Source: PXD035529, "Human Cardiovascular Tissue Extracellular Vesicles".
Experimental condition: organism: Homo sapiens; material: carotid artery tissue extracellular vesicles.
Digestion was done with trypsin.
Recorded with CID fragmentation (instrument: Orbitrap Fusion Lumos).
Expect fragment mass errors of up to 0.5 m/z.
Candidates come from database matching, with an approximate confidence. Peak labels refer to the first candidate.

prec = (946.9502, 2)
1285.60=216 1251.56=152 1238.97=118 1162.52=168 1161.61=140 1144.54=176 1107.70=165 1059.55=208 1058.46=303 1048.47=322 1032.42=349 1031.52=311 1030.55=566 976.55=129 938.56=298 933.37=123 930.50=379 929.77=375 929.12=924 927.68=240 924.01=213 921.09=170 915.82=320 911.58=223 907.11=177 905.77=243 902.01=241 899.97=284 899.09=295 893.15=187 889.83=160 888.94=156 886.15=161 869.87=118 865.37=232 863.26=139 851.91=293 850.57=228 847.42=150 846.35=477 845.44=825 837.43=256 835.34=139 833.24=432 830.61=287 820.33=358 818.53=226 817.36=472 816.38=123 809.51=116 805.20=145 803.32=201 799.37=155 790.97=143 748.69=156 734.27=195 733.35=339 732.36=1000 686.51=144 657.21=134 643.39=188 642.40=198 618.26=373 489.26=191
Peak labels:
489.26  y5
618.26  y6
732.36  y7
845.44  y8
1058.46  y10
1285.60  y12
833.24  y15^2
835.34  b7
1048.47  b9
1161.61  b10
817.36  b7-H2O
1144.54  b10-NH3
733.35  y7+i
818.53  b7-H2O+i
846.35  y8+i
1059.55  y10+i
Sequence: EVTDM[+31.9898]NLNVINEGGIDK 40%